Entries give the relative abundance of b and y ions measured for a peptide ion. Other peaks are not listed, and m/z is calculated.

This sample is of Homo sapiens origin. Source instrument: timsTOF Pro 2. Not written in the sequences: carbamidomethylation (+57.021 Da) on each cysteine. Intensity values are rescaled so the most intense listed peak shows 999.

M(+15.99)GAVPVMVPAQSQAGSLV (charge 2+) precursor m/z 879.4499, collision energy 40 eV
276.101	296	b3
375.170	851	b4
446.261	604	y5
571.291	679	b6
661.352	629	y7
702.331	765	b7
789.410	382	y8
801.400	728	b8
957.500	999	y10
1056.568	136	y11
1097.548	123	b11
1184.580	789	b12
1187.609	444	y12
1312.639	123	b13
1383.676	333	b14
1383.730	160	y14
1482.798	136	y15

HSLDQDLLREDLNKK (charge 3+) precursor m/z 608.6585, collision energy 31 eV
275.208	379	y2
338.182	230	b3
389.251	299	y3
502.335	655	y4
508.298	471	y8^2
564.840	551	y9^2
581.268	321	b5
661.820	999	b11^2
686.383	115	y11^2
696.295	620	b6
718.362	448	b12^2
743.897	321	y12^2
775.384	620	b13^2
800.439	953	y13^2
809.379	276	b7
839.431	999	b14^2
843.955	126	y14^2
902.505	333	y7
1015.589	321	y8
1243.700	264	y10

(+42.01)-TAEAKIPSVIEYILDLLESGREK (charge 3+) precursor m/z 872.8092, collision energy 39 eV
470.261	577	b9^2
718.393	338	y12^2
753.414	971	b7
839.457	999	y14^2
1046.548	324	y9
1064.575	295	b19^2
1093.086	577	b20^2

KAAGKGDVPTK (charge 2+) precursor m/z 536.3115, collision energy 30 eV
248.160	999	y2
271.176	321	b3
328.198	761	b4
345.213	500	y3
444.282	392	y4
456.293	297	b5
513.314	119	b6
559.309	464	y5
616.330	749	y6
628.341	274	b7
727.410	856	b8
744.425	488	y7
801.446	785	y8
872.484	701	y9
943.521	547	y10

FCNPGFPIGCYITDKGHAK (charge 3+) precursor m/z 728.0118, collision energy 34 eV
422.149	740	b3
540.325	296	y5
576.224	950	b5
681.845	814	y12^2
730.372	123	y13^2
756.400	123	y7
880.943	654	y16^2
937.965	839	y17^2
1192.578	136	y10
1249.599	999	y11

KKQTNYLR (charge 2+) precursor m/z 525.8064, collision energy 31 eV
257.197	287	b2
288.203	150	y2
385.256	425	b3
451.266	425	y3
565.309	312	y4
600.346	150	b5
666.357	662	y5
763.410	287	b6
794.416	937	y6
922.510	999	y7

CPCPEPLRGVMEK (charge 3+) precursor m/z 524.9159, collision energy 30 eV
258.091	931	b2
407.196	352	y3
418.121	590	b3
465.266	999	y8^2
506.264	409	y4
534.242	988	b9^2
578.313	999	y10^2
658.328	818	y11^2
719.387	375	y6
929.524	307	y8
1058.566	500	y9
1155.619	340	y10

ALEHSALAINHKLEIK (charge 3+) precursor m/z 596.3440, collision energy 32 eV
260.197	462	y2
389.239	231	y3
441.264	287	y7^2
451.230	490	b4
497.806	426	y8^2
502.324	574	y4
510.777	999	b10^2
533.324	611	y9^2
538.262	389	b5
609.299	231	b6
630.419	370	y5
643.354	407	b12^2
668.901	472	y12^2
699.896	240	b13^2
722.383	647	b7
737.430	768	y13^2
767.477	647	y6
793.420	796	b8
801.952	92	y14^2
881.520	490	y7
994.604	250	y8
1020.547	213	b10
1065.641	120	y9
1336.795	111	y12